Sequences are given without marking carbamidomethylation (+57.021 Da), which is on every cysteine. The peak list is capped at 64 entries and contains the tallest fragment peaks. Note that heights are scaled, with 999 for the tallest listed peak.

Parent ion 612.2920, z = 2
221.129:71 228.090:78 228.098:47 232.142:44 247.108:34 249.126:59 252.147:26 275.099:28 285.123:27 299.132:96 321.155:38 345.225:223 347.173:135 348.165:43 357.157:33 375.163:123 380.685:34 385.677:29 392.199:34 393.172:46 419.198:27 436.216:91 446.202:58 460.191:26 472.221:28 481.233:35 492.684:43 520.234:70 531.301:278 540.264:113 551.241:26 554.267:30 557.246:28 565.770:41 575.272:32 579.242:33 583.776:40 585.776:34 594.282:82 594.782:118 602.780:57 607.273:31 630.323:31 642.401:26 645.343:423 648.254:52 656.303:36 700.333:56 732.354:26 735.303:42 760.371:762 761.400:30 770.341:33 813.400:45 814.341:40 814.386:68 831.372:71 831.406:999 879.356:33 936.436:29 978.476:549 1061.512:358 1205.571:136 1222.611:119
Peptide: GSTFADNWIGR
Estimated probability: 99%
Modified residues: none | Formula: C54H78N16O17 | Species: Akkermansia muciniphila | Precursor neutral mass: 1222.569 Da | Stretches of unproven order: G10-R11
Matched peaks: 228.098 b3-H2O+; 232.142 y2+; 345.225 y3+; 375.163 b4-H2O+; 380.685 y6++; 393.172 b4+; 446.202 b5-H2O+; 481.233 y8-NH3++; 531.301 y4+; 540.264 y9++; 551.241 a6+; 575.272 y10-NH3++; 579.242 b6+; 583.776 y10++; 645.343 y5+; 760.371 y6+; 813.400 y7-H2O+; 814.386 y7-NH3+; 831.406 y7+; 879.356 b8+; 978.476 y8+; 1061.512 y9-H2O+

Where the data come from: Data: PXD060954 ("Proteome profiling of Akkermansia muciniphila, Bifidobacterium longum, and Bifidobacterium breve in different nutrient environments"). Sample: Akkermansia muciniphila ATCC BAA-835. Experimental condition: strain: ATCC BAA-835; treatment: monoculture; medium: BHI base medium; material: cell pellet; time: 24 h. The proteins were cleaved with trypsin. The data come from timsTOF Pro.